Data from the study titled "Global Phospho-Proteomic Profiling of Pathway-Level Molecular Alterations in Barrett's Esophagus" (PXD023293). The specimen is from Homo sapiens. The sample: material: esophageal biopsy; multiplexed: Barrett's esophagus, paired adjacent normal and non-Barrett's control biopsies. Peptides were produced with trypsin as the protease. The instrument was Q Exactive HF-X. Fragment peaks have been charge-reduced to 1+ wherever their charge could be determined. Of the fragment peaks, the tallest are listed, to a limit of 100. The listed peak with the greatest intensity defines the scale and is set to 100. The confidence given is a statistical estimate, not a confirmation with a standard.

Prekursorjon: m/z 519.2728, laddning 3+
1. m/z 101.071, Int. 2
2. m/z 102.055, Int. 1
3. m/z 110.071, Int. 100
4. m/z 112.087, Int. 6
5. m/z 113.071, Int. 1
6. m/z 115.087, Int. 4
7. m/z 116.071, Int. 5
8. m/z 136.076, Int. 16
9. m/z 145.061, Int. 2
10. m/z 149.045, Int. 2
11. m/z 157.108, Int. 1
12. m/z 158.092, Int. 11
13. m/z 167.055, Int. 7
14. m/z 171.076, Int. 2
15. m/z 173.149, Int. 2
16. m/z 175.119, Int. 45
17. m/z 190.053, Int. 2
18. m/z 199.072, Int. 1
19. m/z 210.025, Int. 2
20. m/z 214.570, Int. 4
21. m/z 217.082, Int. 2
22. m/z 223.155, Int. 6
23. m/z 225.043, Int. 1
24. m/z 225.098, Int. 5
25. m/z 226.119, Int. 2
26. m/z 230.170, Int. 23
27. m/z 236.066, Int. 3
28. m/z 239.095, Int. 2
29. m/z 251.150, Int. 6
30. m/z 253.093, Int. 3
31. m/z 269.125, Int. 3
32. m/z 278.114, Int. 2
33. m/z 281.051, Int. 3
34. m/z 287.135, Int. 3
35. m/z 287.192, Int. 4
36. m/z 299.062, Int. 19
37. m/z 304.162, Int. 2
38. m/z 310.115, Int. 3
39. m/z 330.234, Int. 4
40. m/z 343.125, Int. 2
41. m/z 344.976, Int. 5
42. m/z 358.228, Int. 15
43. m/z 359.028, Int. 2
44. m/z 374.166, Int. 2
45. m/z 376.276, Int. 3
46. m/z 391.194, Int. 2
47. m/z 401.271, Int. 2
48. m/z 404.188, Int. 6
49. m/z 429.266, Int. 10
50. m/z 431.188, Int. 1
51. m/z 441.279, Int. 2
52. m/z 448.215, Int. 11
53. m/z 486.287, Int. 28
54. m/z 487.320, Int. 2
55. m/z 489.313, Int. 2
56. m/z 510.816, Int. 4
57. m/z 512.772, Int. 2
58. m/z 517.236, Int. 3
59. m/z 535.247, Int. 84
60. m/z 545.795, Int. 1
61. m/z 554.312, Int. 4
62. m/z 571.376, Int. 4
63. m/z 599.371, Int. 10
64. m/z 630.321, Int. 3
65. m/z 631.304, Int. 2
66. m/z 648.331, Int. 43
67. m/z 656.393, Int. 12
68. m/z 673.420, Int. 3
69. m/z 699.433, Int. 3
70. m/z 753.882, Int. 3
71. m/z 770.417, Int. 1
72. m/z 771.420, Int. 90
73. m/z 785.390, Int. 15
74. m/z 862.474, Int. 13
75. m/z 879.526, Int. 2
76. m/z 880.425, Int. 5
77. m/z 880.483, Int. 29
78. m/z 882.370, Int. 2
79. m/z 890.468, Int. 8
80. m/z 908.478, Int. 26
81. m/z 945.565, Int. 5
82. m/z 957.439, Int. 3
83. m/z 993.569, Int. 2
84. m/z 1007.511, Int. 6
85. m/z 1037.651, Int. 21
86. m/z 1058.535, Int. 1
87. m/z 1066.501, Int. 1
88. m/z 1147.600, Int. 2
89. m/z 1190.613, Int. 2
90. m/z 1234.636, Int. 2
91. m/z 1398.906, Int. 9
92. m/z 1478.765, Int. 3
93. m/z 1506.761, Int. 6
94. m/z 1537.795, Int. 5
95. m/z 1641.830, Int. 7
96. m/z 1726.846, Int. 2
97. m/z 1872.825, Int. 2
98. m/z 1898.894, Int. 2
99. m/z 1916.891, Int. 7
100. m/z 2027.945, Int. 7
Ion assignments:
ion	m/z
Q immonium	101.071
E immonium	102.055
H immonium	110.071
R-NH3 immonium	112.087
int SG	145.061
y1-H2O	157.108
y1-NH3	158.092
y1	175.119
int SE-H2O	199.072
int SE	217.082
int HL-CO	223.155
int N(deam)H-CO	225.098
tag ion	230.170
int HL	251.150
int N(deam)H	253.093
y2-NH3	287.135
y2	304.162
int GN(deam)H	310.115
a1	330.234
b1	358.228
y3-NH3	374.166
y3	391.194
a2	401.271
b2	429.266
y4-NH3	431.188
y4	448.215
b3	486.287
y5-H2O	517.236
y5	535.247
b9-H2O 2+	545.795
a4	571.376
b4	599.371
y6-H2O	630.321
y6-NH3	631.304
y6	648.331
b5	656.393
b6	771.420
y7	785.390
a7	880.483
b7-H2O	890.468
b7	908.478
y9	957.439
b10-H2O	1147.600
b11-H2O	1234.636
Putative IDs: {"(tmt)-QAGLGN(deam)HLSGSER": 0.99}
Mods: a TMT 6/10/11-plex tag on the N-terminus and deamidation on N6
Chemical formula: C61[13C]4H107N20[15N]O23
Precursor error: +0.8 ppm
Matched intensity: 73%
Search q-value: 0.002
Protein match: Transforming growth factor-beta-induced protein ig-h3 (TGFBI, Q15582)
Protein's organism: Homo sapiens
Residues whose order the peaks leave open: none